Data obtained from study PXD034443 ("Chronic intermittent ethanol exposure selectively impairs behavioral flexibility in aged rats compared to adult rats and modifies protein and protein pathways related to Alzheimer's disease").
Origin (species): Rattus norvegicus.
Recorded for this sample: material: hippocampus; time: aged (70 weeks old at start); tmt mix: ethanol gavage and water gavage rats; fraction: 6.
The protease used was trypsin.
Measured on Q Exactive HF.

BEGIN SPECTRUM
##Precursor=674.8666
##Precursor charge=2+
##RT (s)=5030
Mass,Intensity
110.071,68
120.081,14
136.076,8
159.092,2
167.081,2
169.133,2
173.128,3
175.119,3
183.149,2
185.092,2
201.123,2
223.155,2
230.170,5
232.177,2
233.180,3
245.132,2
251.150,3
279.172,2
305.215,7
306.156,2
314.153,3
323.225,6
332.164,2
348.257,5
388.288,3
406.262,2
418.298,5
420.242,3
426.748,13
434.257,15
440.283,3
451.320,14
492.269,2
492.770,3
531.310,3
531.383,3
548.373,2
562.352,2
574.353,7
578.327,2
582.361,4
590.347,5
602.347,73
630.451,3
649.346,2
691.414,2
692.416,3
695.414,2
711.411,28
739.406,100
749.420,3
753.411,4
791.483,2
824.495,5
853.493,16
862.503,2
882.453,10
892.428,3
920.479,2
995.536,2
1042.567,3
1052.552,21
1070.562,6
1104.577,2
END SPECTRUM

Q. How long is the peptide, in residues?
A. 9 residues long.

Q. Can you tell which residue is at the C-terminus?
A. Residue: phenylalanine (F).

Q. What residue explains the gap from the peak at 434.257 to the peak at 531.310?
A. Gap: 97.053 | Match: proline (P) | Residue mass: 97.053

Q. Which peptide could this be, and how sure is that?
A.
1. (tmtpro)-EPAHLMSLF 0.98

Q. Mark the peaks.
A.
y2: 279.172
b1: 434.257
b2: 531.310
b3: 602.347
b4: 739.406
b5 2+: 426.748
b6 2+: 492.269
b7: 1070.562
b7-H2O: 1052.552
a1: 406.262
a3: 574.353
a4: 711.411
a7: 1042.567
internal SL-CO: 173.128
internal SL: 201.123
internal HL-CO: 223.155
internal LM: 245.132
internal HL: 251.150
internal PAH: 306.156
internal LMS-H2O: 314.153
internal LMS: 332.164
imm(H): 110.071
imm(F): 120.081
tag ion: 305.215

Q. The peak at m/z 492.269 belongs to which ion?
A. The peak at m/z 492.269 is assigned to b6 2+, which represents the first 6 residues (EPAHLM), charge 2+.

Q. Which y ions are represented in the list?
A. y2.

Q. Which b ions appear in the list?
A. b1, b2, b3, b4, b5, b6 and b7.